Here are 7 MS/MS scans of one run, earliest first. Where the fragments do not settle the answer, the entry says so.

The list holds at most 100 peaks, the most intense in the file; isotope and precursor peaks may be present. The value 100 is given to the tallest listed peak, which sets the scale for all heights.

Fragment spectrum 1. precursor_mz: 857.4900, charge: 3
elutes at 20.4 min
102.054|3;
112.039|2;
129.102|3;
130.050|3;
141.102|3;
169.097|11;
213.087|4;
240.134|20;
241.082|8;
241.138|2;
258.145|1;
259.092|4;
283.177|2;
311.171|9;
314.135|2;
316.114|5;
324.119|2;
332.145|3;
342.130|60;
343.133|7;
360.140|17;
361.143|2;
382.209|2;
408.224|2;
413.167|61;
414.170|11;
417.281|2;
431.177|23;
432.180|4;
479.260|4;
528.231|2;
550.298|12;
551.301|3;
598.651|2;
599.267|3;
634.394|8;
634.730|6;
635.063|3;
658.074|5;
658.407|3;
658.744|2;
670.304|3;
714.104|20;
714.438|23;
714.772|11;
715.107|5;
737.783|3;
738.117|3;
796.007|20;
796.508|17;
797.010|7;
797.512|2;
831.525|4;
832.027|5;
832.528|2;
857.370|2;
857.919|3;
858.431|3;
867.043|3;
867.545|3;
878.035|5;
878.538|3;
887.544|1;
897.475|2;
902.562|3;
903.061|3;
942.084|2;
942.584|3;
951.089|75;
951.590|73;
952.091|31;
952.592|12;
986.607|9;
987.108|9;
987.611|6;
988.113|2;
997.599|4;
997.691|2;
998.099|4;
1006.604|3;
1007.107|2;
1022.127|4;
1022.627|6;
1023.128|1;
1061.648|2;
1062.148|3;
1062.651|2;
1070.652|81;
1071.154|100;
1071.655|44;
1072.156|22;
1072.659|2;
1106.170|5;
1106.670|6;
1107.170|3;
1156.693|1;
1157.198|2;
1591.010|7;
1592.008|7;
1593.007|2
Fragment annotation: a(1) (102.054); y(1)-H2O (129.102); b(1) (130.050); int. AP-CO (141.102); int. AP (169.097); int. APA (240.134); b(2)-H2O (241.082); int. APA 13C (241.138); int. EK (258.145); b(2) (259.092); int. APAA (311.171); a(3) (332.145); b(3)-H2O (342.130); b(3)-H2O 13C (343.133); b(3) (360.140); b(3) 13C (361.143); int. PAAPA (408.224); b(4)-H2O (413.167); b(4)-H2O 13C (414.170); y(4) (417.281); b(4) (431.177); b(4) 13C (432.180); int. PAAPAA (479.260); b(5) (528.231); b(6) (599.267); b(7) (670.304); y(23)+++ (737.783); y(23)+++ 13C (738.117); y(15)++ (796.007); y(15)++ 13C (796.508); y(15)++ 13C2 (797.010); y(15)++ 13C3 (797.512); y(16)++ (831.525); y(16)++ 13C (832.027); y(16)++ 13C2 (832.528); y(17)++ (867.043); y(17)++ 13C (867.545); y(18)++ (902.562); y(18)++ 13C (903.061); y(19)-H2O++ (942.084); y(19)-NH3++ (942.584); y(19)++ (951.089); y(19)++ 13C (951.590); y(19)++ 13C2 (952.091); y(19)++ 13C3 (952.592); y(20)++ (986.607); y(20)++ 13C (987.108); y(20)++ 13C2 (987.611); y(20)++ 13C3 (988.113); y(9) (997.691); y(21)++ (1022.127); y(21)++ 13C (1022.627); y(21)++ 13C2 (1023.128); y(22)-H2O++ (1061.648); y(22)-NH3++ (1062.148); y(22)-NH3++ 13C (1062.651); y(22)++ (1070.652); y(22)++ 13C (1071.154); y(22)++ 13C2 (1071.655); y(22)++ 13C3 (1072.156); y(23)++ (1106.170); y(23)++ 13C (1106.670); y(23)++ 13C2 (1107.170); y(24)++ (1156.693); y(24)++ 13C (1157.198); y(15) (1591.010); y(15) 13C (1592.008); y(15) 13C2 (1593.007)
Leading candidate: [Acetyl]-SETAPAAPAAAPPAEKAPVKKKAAKK
Estimated confidence: high
Formula: C115H196N32O34 | Precursor error: -4.3 ppm | Matched intensity: 85% | Source protein: Histone H1.2 (H1-2, P16403) | Species: Homo sapiens

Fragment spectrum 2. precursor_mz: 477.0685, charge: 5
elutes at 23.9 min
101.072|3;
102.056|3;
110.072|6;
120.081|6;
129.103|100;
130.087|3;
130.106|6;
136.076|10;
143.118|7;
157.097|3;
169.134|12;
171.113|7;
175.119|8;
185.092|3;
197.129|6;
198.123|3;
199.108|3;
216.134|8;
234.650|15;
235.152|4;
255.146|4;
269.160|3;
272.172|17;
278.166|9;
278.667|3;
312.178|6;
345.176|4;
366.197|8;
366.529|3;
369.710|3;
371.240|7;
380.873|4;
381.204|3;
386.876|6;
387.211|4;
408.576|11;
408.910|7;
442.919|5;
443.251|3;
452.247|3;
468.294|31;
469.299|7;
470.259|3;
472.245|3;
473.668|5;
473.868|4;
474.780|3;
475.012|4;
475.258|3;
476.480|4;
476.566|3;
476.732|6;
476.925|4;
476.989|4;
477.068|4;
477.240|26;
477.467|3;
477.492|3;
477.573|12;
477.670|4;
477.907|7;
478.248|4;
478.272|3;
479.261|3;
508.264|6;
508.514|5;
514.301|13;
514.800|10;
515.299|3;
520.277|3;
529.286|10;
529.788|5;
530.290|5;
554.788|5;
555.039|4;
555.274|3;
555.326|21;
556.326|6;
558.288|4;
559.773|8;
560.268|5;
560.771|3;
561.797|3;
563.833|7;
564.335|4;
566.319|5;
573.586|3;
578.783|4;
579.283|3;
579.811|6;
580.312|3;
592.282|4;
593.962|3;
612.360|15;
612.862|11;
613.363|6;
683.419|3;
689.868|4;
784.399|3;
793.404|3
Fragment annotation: E immonium (102.056); int. SP-CO (157.097); int. PV-CO (169.134); y(1) (175.119); int. SP (185.092); int. PV (197.129); b(2)-H2O (198.123); b(2)-NH3 (199.108); b(2) (216.134); y(4)++ (234.650); y(4)++ 13C (235.152); y(2)-NH3 (255.146); y(5)-H2O++ (269.160); y(2) (272.172); y(5)++ (278.166); y(5)++ 13C (278.667); b(3) (345.176); y(3) (371.240); b(11)+++ (386.876); b(11)+++ 13C (387.211); y(12)+++ (408.576); y(12)+++ 13C (408.910); b(13)+++ (452.247); y(4) (468.294); y(4) 13C (469.299); precursor-NH3^5 (473.668); precursor-NH3^5 13C (473.868); precursor^5 (477.068); y(10)++ (514.301); y(10)++ 13C (514.800); y(10)++ 13C2 (515.299); b(10)-H2O++ (520.277); b(10)++ (529.286); b(10)++ 13C (529.788); a(5) (530.290); y(5) (555.326); y(5) 13C (556.326); b(5) (558.288); y(11)++ (563.833); y(11)++ 13C (564.335); b(11)++ (579.811); b(11)++ 13C (580.312); y(12)++ (612.360); y(12)++ 13C (612.862); y(12)++ 13C2 (613.363); y(6) (683.419)
Leading candidate: SKENVKGGEKTPVSGSLKSPVPR
Estimated confidence: high
Formula: C102H177N31O34 | Precursor error: -0.5 ppm | Matched intensity: 48% | Source protein: THO complex subunit 2 (THOC2, Q8NI27) | Species: Homo sapiens

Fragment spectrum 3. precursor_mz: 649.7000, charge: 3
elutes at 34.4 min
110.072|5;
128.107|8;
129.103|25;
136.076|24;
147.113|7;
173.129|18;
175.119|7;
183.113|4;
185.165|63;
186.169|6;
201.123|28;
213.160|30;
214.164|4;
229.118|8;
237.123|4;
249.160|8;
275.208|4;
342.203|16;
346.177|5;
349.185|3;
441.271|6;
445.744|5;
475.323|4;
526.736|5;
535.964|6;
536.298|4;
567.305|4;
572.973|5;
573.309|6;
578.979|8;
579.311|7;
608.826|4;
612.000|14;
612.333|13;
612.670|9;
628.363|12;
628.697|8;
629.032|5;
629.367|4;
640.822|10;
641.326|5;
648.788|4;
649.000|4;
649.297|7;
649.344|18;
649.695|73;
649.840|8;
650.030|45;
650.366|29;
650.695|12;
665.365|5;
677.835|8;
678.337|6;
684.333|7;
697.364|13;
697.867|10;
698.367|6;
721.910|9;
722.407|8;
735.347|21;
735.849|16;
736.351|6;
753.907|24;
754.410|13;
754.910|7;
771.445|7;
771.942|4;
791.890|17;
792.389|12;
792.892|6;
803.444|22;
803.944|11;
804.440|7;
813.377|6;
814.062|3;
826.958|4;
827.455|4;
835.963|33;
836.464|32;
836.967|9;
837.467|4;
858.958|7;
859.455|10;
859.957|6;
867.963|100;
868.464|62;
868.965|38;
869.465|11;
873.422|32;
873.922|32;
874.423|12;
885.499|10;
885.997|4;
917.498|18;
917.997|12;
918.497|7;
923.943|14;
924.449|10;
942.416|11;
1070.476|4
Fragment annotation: y(1) (175.119); a(2) (185.165); a(2) 13C (186.169); int. VE-CO (201.123); b(2) (213.160); b(2) 13C (214.164); int. VE (229.118); b(3) (342.203); b(4) (441.271); y(7)++ (445.744); y(13)+++ (535.964); y(13)+++ 13C (536.298); y(9)++ (567.305); y(14)+++ (578.979); y(14)+++ 13C (579.311); y(10)-CH4SO++ (608.826); y(15)+++ (612.000); y(15)+++ 13C (612.333); y(15)+++ 13C2 (612.670); precursor-CH4SO+++ (628.363); precursor-CH4SO+++ 13C (628.697); precursor-CH4SO+++ 13C2 (629.032); precursor-CH4SO+++ 13C3 (629.367); y(10)++ (640.822); y(10)++ 13C (641.326); precursor+++ (649.695); precursor+++ 13C (650.030); precursor+++ 13C2 (650.366); precursor+++ 13C3 (650.695); y(11)-CH4SO++ (665.365); y(11)++ (697.364); y(11)++ 13C (697.867); y(11)++ 13C2 (698.367); y(12)-CH4SO++ (721.910); y(12)-CH4SO++ 13C (722.407); y(12)++ (753.907); y(12)++ 13C (754.410); y(12)++ 13C2 (754.910); y(13)-CH4SO++ (771.445); y(13)-CH4SO++ 13C (771.942); y(13)++ (803.444); y(13)++ 13C (803.944); y(13)++ 13C2 (804.440); y(14)-CH4SO++ (835.963); y(14)-CH4SO++ 13C (836.464); y(14)-CH4SO++ 13C2 (836.967); y(14)-CH4SO++ 13C3 (837.467); y(14)-H2O++ (858.958); y(14)-NH3++ (859.455); y(14)-NH3++ 13C (859.957); y(14)++ (867.963); y(14)++ 13C (868.464); y(14)++ 13C2 (868.965); y(14)++ 13C3 (869.465); y(15)-CH4SO++ (885.499); y(15)-CH4SO++ 13C (885.997); y(15)++ (917.498); y(15)++ 13C (917.997); y(15)++ 13C2 (918.497)
Leading candidate: IVEVLLM[Oxidation]KDRETNKSR
Estimated confidence: fairly high
Formula: C82H147N25O27S | Precursor error: +8.3 ppm | Matched intensity: 70%

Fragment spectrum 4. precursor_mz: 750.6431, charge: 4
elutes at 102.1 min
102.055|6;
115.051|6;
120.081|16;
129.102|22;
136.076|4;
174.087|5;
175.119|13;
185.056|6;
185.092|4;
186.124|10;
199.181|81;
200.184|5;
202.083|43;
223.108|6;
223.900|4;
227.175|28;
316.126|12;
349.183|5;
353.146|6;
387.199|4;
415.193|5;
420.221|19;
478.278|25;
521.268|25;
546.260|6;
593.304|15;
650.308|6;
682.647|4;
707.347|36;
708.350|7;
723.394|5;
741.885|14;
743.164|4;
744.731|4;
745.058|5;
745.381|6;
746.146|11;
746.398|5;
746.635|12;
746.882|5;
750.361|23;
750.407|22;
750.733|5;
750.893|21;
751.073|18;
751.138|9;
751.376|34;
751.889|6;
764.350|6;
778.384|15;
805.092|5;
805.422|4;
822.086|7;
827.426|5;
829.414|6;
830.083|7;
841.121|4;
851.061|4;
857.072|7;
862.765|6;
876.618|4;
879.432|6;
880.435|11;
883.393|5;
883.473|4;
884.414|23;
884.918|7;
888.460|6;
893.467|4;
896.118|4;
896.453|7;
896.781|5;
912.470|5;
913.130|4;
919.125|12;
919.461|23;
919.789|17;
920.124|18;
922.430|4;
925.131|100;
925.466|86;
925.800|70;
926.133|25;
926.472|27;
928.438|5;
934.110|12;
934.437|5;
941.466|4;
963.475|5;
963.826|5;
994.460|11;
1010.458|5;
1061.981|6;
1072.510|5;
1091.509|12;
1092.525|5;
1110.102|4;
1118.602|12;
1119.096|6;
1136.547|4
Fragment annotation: E immonium (102.055); F immonium (120.081); y(1) (175.119); a(2) (199.181); a(2) 13C (200.184); b(2) (227.175); y(3) (349.183); y(4) (420.221); b(9)-NH3++ (478.278); y(5) (521.268); y(6) (650.308); precursor-H2O++++ (746.146); precursor-H2O++++ 13C (746.398); y(7) (764.350); y(23)+++ (829.414); y(17)++ (884.414); y(17)++ 13C (884.918); y(25)+++ (896.118); y(25)+++ 13C (896.453); y(25)+++ 13C2 (896.781); y(26)+++ (925.131); y(26)+++ 13C (925.466); y(26)+++ 13C2 (925.800); y(26)+++ 13C3 (926.133); b(21)++ (1118.602); b(21)++ 13C (1119.096)
Leading candidate: LISTVSKKDFISVLRGMDGSTNETASSR
Estimated confidence: fairly high
Formula: C126H215N37O45S | Precursor error: +1.3 ppm | Matched intensity: 46% | Source protein: RRP15-like protein (RRP15, Q9Y3B9) | Species: Homo sapiens

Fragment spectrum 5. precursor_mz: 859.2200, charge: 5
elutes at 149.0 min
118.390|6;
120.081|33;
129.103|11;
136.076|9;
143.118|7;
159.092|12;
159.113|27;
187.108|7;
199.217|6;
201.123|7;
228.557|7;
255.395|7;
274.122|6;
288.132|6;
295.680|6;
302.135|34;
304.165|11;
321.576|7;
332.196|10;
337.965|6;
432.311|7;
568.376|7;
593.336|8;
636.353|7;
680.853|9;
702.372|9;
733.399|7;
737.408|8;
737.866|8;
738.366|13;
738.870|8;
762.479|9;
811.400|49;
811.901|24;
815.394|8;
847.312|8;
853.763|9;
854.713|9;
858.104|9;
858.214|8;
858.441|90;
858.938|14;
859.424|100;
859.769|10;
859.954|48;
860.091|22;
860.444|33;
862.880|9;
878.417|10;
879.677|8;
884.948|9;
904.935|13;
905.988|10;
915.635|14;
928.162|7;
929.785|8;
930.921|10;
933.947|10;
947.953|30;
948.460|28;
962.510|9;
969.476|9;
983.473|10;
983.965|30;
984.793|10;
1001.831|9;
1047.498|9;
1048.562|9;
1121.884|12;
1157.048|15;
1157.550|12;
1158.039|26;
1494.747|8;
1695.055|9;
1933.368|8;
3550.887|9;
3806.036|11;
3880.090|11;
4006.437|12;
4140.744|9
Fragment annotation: F immonium (120.081); Y immonium (136.076); W immonium (159.092); a(2) (159.113); b(2) (187.108); b(3) (302.135); y(11)++ (737.866); y(11)++ 13C (738.366); y(11)++ 13C2 (738.870); y(12)++ (811.400); y(12)++ 13C (811.901); y(14)++ (947.953); y(14)++ 13C (948.460); y(15)++ (983.473); y(18)++ (1157.048); y(18)++ 13C (1157.550)
Leading candidate: SVDLGEDNVTEQTNHIIIPSYASWFDYNC[Carbamidomethyl]IHVIERR at M+1
Estimated confidence: low

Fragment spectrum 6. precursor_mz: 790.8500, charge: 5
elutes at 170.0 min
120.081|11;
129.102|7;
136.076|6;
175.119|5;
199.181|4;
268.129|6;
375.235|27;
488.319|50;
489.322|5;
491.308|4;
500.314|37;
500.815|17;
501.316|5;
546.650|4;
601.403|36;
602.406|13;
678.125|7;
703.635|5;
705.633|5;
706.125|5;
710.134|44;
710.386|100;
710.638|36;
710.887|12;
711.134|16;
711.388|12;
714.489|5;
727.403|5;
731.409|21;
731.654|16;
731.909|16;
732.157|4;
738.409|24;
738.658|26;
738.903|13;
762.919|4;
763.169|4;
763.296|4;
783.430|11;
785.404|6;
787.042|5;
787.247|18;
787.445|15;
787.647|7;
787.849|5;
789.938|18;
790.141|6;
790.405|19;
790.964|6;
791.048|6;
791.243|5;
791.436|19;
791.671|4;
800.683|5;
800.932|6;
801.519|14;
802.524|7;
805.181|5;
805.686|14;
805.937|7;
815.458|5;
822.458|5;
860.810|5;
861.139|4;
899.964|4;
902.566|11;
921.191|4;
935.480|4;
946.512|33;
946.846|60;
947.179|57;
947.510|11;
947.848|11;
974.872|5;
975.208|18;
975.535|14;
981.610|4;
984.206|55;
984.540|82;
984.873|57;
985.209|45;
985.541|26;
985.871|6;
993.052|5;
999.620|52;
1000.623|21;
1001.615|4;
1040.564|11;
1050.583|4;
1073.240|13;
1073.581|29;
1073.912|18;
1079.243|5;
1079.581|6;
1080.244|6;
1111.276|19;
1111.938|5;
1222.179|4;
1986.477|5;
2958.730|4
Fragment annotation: y(1) (175.119); y(3) (375.235); y(4) (488.319); y(4) 13C (489.322); y(9)-H2O++ (491.308); y(9)++ (500.314); y(9)++ 13C (500.815); y(9)++ 13C2 (501.316); y(5) (601.403); y(5) 13C (602.406); y(6) (714.489); precursor-H2O^5 (787.042); precursor-NH3^5 (787.247); precursor-NH3^5 13C (787.445); precursor-NH3^5 13C2 (787.647); precursor-NH3^5 13C3 (787.849); y(7) (801.519); y(7) 13C (802.524); b(22)+++ (860.810); b(22)+++ 13C (861.139); y(8) (902.566); b(24)+++ (946.512); b(24)+++ 13C (946.846); b(24)+++ 13C2 (947.179); b(24)+++ 13C3 (947.510); y(9)-H2O (981.610); b(25)+++ (984.206); b(25)+++ 13C (984.540); b(25)+++ 13C2 (984.873); b(25)+++ 13C3 (985.209); y(9) (999.620); y(9) 13C (1000.623); b(18)++ (1040.564); b(28)+++ (1079.243); b(28)+++ 13C (1079.581); b(21)++ (1222.179)
Leading candidate: ALGVTEDRLRGQLKQWLDLHLHQEIPTSLLILSR at M+1
Estimated confidence: fairly high
Formula: C177H294N52O50 | Matched intensity: 51% | Source protein: Mitochondrial proton/calcium exchanger protein (LETM1, O95202) | Species: Homo sapiens

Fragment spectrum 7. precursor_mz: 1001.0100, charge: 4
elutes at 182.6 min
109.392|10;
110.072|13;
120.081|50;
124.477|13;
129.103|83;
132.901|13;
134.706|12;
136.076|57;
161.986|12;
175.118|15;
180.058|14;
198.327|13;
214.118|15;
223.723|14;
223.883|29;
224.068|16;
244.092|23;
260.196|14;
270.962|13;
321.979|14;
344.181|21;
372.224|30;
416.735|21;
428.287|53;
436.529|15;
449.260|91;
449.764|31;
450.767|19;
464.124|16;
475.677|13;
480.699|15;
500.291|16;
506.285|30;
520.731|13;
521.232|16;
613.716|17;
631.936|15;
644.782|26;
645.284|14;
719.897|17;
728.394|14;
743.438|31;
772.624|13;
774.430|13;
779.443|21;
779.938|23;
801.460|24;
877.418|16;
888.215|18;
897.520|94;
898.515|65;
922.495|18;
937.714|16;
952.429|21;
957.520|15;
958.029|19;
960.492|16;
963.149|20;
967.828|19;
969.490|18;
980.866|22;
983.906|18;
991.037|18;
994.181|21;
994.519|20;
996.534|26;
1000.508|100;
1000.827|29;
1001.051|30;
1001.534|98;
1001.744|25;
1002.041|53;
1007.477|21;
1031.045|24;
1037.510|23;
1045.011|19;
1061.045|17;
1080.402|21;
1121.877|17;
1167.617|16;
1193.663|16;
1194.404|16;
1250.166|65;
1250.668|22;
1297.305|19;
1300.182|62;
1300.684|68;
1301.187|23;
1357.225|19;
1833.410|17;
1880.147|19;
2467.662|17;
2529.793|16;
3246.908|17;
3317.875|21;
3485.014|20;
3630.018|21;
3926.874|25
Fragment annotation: Y immonium (136.076); y(1) (175.118); int. TEL (344.181); y(7)++ (372.224); y(9)++ (449.260); y(9)++ 13C (449.764); y(10)++ (506.285); b(9)-H2O++ (520.731); b(9)-NH3++ (521.232); b(11)++ (644.782); b(11)++ 13C (645.284); y(7) (743.438); y(15)++ (779.443); y(15)++ 13C (779.938); y(9) (897.520); y(18)++ (957.520); y(18)++ 13C (958.029); y(24)++ (1300.182); y(24)++ 13C (1300.684); y(24)++ 13C2 (1301.187)
Leading candidate: QEDKDDLDVTELTNEDLLDQLVKYGVNPGPIVGTTR at M+1
Estimated confidence: low
Also possible: QEDKDDLDVTELTN[Deamidated]EDLLDQLVKYGVNPGPIVGTTR - very low
Deamidation and a 13C precursor both add about 1 Da.

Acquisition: The biological material was derived from Homo sapiens. Experimental condition: strain: K562; material: nuclear fraction; extract: total protein; method: nanoLC-MS/MS Q Exactive Plus, data-dependent; fraction: unfractionated. Digestion: trypsin. The spectra were recorded with HCD fragmentation.